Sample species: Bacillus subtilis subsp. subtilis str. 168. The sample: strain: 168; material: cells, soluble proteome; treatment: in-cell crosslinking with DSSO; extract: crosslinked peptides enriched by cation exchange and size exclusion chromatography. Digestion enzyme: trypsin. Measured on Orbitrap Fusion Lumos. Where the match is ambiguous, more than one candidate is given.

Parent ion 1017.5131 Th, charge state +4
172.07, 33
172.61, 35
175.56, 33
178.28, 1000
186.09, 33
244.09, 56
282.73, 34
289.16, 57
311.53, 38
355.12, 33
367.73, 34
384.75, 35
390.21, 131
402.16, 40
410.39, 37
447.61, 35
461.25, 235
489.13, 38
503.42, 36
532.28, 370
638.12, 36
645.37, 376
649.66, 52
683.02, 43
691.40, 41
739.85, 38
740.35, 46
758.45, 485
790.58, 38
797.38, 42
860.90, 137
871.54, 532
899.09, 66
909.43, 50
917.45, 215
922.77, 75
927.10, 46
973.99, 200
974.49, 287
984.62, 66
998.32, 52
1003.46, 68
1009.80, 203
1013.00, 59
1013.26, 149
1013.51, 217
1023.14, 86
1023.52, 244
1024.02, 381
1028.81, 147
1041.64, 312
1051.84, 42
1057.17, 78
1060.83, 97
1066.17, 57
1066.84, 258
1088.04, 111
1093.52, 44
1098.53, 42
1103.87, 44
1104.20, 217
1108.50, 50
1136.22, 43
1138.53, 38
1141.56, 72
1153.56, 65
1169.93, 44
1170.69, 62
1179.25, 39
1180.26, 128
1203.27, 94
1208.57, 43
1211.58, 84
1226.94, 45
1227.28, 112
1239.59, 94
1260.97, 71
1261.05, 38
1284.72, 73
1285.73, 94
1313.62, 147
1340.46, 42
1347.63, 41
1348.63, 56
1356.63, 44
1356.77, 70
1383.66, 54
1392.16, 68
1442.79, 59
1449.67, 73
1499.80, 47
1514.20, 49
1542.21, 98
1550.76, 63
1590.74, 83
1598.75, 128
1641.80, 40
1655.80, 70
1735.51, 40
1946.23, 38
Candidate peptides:
#1 GAGLGGGHDEREQTLNQLLVEMDGFSANEGIIIIAATNR (almost certain, 99%)
Modified residues: none
Chemical formula: C172H280N52O60S
Theoretical neutral mass: 4066.0178 Da
Error: +1.3 ppm
Explained intensity: 55%
Measured neutral mass: 4066.023 Da
Residues the ladder does not order: G1-G3, L4-L15, N16-Q17, D23-G24, N38-R39
Fragment matches:
y(8): 871.54
y(7): 758.45
b(20)^2 13C: 1024.02
y(6): 645.37
y(5): 532.28
y(10): 1041.64
b(19)^2 13C: 974.49
b(20)^2: 1023.52
y(4): 461.25
p-NH3^4 13C: 1013.51
b(18)^2: 917.45
b(19)^2: 973.99
p-NH3^4: 1013.26
b(17)^2: 860.90
y(3): 390.21
b(31)^2: 1598.75
b(21)^2: 1088.04
b(30)^2: 1542.21
b(24)^2: 1239.59
y(12) 13C: 1285.73
y(12): 1284.72
b(33)^3: 1141.56
b(27)^2: 1392.16
y(9): 984.62
b(22)^2: 1153.56
y(11): 1170.69
p-H2O^4: 1013.00
y(14): 1442.79
y(2): 289.16
b(31)^3: 1066.17
internal NE: 244.09
b(19)^3: 649.66
b(15)^2 13C: 740.35
b(32)^3: 1103.87
b(26)^2: 1356.63
b(26)-H2O^2: 1347.63
internal SANE: 402.16
b(34)^3: 1179.25
b(15)^2: 739.85
internal GGG: 172.07
b(3): 186.09